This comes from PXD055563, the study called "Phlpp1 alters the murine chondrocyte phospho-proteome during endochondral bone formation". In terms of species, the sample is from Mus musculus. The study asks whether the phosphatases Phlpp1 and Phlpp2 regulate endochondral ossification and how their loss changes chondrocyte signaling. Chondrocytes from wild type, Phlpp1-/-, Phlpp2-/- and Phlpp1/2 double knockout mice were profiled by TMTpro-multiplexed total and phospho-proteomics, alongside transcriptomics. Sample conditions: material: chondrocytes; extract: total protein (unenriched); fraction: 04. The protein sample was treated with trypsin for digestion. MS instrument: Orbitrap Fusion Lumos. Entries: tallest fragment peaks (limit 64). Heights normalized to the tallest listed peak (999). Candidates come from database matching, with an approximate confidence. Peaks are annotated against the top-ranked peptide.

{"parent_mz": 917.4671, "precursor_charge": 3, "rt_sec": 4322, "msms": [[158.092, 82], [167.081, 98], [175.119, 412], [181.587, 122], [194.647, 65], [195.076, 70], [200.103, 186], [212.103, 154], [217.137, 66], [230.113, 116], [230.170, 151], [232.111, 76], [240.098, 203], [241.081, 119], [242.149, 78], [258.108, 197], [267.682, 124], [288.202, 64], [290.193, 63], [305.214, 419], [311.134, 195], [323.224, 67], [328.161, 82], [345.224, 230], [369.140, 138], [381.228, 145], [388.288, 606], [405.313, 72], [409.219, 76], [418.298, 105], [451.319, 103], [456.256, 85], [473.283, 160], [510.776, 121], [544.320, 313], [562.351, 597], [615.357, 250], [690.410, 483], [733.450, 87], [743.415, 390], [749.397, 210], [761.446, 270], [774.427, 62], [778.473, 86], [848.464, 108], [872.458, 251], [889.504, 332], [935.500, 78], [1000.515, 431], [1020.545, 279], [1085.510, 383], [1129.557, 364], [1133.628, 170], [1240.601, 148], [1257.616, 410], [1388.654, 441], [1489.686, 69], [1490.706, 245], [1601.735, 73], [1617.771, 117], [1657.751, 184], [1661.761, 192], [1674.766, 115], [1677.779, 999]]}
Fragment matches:
| m/z | ion |
|---|---|
| 175.12 | y1 |
| 288.20 | y2 |
| 345.22 | y3 |
| 473.28 | y4 |
| 544.32 | y5 |
| 615.36 | y6 |
| 743.42 | y7 |
| 872.46 | y8 |
| 1000.52 | y9 |
| 1129.56 | y10 |
| 1257.62 | y11 |
| 1388.65 | y12 |
| 1617.77 | y14 |
| 562.35 | b2 |
| 690.41 | b3 |
| 761.45 | b4 |
| 381.23 | b4 2+ |
| 889.50 | b5 |
| 1020.55 | b6 |
| 510.78 | b6 2+ |
| 1133.63 | b7 |
| 158.09 | y1-NH3 |
| 456.26 | y4-NH3 |
| 405.31 | a1 |
| 733.45 | a4 |
| 200.10 | int. QA |
| 212.10 | int. QT-H2O |
| 230.11 | int. QT |
| 240.10 | int. EQ-H2O |
| 242.15 | int. LQ |
| 258.11 | int. EQ |
| 328.16 | int. QAQ |
| 305.21 | cleaved tag |
Peptide matches:
1. K(+304.21)EQAQMLQTMQEQEQAAQGLR [good, 95%]
2. (+304.21)-KEQAQMLQTMQEQEQAAQGLR [speculative, 5%]
PTMs: a TMTpro tag on K1; Calculated monoisotopic mass: 2749.3812 Da; Precursor mass error: -0.6 ppm; Explained intensity: 61%; Bonds covered: 18 of 20; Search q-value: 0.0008; Source protein: Nuclear mitotic apparatus protein 1 (Numa1, E9Q7G0); Species: Mus musculus